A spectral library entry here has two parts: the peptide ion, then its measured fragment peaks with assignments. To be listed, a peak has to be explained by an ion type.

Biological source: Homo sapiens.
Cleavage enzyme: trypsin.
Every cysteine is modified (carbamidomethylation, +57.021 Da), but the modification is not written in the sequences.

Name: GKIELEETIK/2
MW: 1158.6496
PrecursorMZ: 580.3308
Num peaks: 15
281.198 77 b3-H2O
282.181 73 b3-NH3
299.207 289 b3
361.247 108 y3
410.247 89 b4-H2O
428.242 219 b4
442.217 108 b8-NH3++
472.280 67 y4-H2O
490.288 210 y4
571.326 86 p-H2O++
601.311 69 y5-H2O
732.411 677 y6
799.412 88 b7
861.452 999 y7
974.541 520 y8
Confidence: firm, 99%